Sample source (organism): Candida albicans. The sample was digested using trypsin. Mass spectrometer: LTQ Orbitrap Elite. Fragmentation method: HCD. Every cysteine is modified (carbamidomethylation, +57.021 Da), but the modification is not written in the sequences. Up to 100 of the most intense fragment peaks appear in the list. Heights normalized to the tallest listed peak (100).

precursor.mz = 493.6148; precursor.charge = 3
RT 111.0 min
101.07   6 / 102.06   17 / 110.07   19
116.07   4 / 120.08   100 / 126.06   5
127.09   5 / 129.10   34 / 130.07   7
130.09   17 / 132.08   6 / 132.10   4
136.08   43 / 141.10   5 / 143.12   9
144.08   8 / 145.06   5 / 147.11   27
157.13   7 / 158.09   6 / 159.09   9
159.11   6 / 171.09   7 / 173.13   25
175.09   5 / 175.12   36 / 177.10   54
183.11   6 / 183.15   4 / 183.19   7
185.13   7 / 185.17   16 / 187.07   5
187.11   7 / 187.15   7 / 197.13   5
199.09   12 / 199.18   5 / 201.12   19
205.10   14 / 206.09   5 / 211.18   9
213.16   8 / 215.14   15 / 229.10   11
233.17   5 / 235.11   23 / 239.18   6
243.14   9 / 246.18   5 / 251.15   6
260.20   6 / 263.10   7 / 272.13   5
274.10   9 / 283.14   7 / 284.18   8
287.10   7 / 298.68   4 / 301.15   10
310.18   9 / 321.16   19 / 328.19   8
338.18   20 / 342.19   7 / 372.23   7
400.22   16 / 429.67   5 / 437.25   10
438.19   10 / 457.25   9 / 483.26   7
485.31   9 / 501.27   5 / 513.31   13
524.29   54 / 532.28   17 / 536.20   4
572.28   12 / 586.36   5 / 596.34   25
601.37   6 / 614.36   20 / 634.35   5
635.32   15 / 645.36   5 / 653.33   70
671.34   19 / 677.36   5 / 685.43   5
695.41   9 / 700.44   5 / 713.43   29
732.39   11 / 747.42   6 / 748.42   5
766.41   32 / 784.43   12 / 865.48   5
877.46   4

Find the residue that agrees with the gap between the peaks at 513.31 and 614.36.
Gap of 101.05 observed, consistent with residue mass 101.05 for threonine (T).

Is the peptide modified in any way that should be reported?
No reportable modification.

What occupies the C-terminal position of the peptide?
Arginine, i.e. R.

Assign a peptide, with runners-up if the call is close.
1) KGDVITVIESVYR (near certain)

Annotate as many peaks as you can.
102.06 -> imm E, 136.08 -> imm Y, 158.09 -> y1-NH3, 175.12 -> y1, 272.13 -> GDV internal, 283.14 -> b3-H2O, 298.68 -> b6-H2O++, 301.15 -> b3, 321.16 -> y2-NH3, 328.19 -> DVI internal, 338.18 -> y2, 372.23 -> a4, 400.22 -> b4, 437.25 -> y3, 485.31 -> a5, 513.31 -> b5, 524.29 -> y4, 586.36 -> a6, 596.34 -> b6-H2O, 614.36 -> b6, 635.32 -> y5-H2O, 653.33 -> y5, 685.43 -> a7, 695.41 -> b7-H2O, 713.43 -> b7, 766.41 -> y6, 865.48 -> y7

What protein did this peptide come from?
Class E vacuolar protein-sorting machinery protein HSE1 (HSE1, Q5A895), residues 235 to 247.

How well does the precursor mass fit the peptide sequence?
The m/z calculates to 493.6120, so the error is +5.8 ppm.